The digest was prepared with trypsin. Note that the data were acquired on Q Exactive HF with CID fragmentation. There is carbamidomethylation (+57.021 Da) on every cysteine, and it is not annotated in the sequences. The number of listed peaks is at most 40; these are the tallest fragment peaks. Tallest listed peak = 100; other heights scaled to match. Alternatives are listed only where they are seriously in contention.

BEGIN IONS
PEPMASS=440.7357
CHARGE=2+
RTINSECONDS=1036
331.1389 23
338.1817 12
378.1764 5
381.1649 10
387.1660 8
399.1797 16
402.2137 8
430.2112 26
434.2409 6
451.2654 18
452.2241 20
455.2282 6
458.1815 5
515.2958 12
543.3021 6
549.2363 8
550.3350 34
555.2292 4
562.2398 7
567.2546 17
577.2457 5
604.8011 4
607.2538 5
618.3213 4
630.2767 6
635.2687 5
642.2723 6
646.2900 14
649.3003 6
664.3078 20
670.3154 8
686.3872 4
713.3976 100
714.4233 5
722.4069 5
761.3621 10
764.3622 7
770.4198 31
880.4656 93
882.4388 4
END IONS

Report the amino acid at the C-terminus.
The residue is arginine (R).

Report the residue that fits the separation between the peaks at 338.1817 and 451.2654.
The two peaks differ by 113.0837; this matches leucine or isoleucine (L/I), residue mass 113.0841.

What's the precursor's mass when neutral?
In daltons, 879.457, from (m/z − 1.00728) × 2.

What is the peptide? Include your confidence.
GICVIYR [0.85]; or none of these [0.15]

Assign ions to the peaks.
331.1389 is b_3, 338.1817 is y_2, 402.2137 is a_4, 430.2112 is b_4, 434.2409 is y_3-NH3, 451.2654 is y_3, 550.3350 is y_4, 880.4656 is prec

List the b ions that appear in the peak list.
b3 and b4.

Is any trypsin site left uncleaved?
Zero.

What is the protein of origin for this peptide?
CDK5 regulatory subunit-associated protein 2 (Cdk5rap2, Q8K389), residues 1270 to 1276.